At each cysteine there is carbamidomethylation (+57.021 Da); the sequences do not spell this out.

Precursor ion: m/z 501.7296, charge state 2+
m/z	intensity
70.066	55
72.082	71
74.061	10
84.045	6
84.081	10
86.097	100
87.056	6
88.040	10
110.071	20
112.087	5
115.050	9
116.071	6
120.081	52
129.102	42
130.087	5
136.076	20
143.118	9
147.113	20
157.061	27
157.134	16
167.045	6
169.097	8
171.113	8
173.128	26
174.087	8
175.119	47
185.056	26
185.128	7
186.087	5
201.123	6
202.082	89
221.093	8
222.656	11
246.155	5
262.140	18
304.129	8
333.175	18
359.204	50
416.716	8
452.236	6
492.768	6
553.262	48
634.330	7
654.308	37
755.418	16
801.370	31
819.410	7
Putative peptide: SNFTGYADK (near certain, 99%)
Modifications: none | Formula: C44H63N11O16 | Monoisotopic mass: 1001.4454 Da | Precursor error: -0.8 ppm | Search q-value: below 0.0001 | Taxon: Caulobacter vibrioides | Precursor neutral mass: 1001.445 Da | Residues the ladder does not order: S1-N2, G5-Y6
Peak annotations:
70.066	55	n/a
72.082	71	n/a
74.061	10	imm T
84.045	6	n/a
84.081	10	imm K-NH3
86.097	100	n/a
87.056	6	imm N
88.040	10	imm D
110.071	20	n/a
112.087	5	n/a
115.050	9	n/a
116.071	6	n/a
120.081	52	imm F
129.102	42	y1-H2O
130.087	5	y1-NH3
136.076	20	imm Y
143.118	9	n/a
147.113	20	y1
157.061	27	n/a
157.134	16	n/a
167.045	6	n/a
169.097	8	n/a
171.113	8	n/a
173.128	26	n/a
174.087	8	a2
175.119	47	n/a
185.056	26	b2-NH3
185.128	7	n/a
186.087	5	n/a
201.123	6	n/a
202.082	89	b2
221.093	8	n/a
222.656	11	n/a
246.155	5	n/a
262.140	18	y2
304.129	8	n/a
333.175	18	y3
359.204	50	n/a
416.716	8	n/a
452.236	6	n/a
492.768	6	n/a
553.262	48	y5
634.330	7	n/a
654.308	37	y6
755.418	16	n/a
801.370	31	y7
819.410	7	n/a

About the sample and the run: The sample analysed here came from Caulobacter vibrioides. Cleaved with trypsin. Instrument: Q Exactive Plus, HCD.